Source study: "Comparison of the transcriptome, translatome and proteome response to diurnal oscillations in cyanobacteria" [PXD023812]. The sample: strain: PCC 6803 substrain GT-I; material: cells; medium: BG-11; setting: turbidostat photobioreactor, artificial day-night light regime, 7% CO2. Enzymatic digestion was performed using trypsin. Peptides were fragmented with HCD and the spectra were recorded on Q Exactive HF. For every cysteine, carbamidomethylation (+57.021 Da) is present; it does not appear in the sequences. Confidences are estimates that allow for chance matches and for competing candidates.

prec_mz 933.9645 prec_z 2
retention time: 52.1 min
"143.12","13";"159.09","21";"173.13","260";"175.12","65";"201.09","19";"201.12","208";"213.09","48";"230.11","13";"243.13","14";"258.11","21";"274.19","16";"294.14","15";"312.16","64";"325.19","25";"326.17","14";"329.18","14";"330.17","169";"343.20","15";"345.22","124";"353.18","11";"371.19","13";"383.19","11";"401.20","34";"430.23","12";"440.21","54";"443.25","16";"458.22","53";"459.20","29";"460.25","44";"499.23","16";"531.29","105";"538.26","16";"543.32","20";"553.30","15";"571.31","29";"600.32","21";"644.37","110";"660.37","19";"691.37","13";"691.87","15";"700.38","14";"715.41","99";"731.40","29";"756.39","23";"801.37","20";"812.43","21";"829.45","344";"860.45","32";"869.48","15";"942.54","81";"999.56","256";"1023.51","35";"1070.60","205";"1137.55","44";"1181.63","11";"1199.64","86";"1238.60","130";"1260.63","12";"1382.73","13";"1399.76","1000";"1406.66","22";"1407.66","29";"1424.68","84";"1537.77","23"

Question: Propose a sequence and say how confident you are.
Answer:
1. ETVLWTNYEAATEIAR, almost certain, 99%

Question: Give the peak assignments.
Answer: 175.12 y1 +R, 660.37 y6, 731.40 y7 +A, 860.45 y8 +E, 1023.51 y9 +Y, 1137.55 y10 +N, 1238.60 y11 +T, 1424.68 y12 +W, 1537.77 y13 +L, 330.17 b3 +ETV, 443.25 b4 +L, 1406.66 y12-H2O, 1407.66 y12-NH3, 213.09 b2-H2O, 312.16 b3-H2O, 159.09 W immonium

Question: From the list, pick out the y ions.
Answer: y1, y6, y7, y8, y9, y10, y11, y12 and y13.

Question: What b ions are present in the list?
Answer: b3 and b4.

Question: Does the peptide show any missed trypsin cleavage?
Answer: There are none.